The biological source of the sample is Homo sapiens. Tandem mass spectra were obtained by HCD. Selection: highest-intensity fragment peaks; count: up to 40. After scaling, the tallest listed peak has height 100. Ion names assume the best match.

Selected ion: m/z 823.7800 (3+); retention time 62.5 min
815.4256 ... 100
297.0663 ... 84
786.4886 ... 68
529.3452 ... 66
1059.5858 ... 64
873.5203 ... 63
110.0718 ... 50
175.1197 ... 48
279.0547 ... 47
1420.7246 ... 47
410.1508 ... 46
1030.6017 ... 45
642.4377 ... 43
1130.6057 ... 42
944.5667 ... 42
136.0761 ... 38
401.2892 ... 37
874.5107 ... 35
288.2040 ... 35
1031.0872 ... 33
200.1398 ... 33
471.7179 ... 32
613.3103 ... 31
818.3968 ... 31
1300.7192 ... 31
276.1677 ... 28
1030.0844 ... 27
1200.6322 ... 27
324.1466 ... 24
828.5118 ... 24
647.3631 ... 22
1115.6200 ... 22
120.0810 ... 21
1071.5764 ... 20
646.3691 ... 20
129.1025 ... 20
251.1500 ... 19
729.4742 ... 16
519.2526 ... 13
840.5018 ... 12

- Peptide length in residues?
  24 residues in total.

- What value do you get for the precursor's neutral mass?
  2468.318 Da. Working: subtract the proton mass 1.00728 from the m/z, then multiply by 3.

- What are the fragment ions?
  110.0718 -> imm H; 175.1197 -> y1; 251.1500 -> int. HI; 288.2040 -> y2; 401.2892 -> y3; 529.3452 -> y4; 642.4377 -> y5; 729.4742 -> y6; 786.4886 -> y7; 873.5203 -> y8; 944.5667 -> y9; 1030.0844 -> y21^2+; 1059.5858 -> y10; 1130.6057 -> y11; 1300.7192 -> y13

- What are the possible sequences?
  C[Carbamidomethyl]HIPVAGHALLGLADASGSIQLLR
Estimated probability: 90%

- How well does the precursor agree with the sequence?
  With a calculated m/z of 823.7847, the error comes to -5.7 ppm.

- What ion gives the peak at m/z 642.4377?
  Ion y5 is the peak at m/z 642.4377: the last 5 residues (IQLLR), charge 1+.

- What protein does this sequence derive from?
  Diphthine methyltransferase (DPH7, Q9BTV6), residues 97 to 120.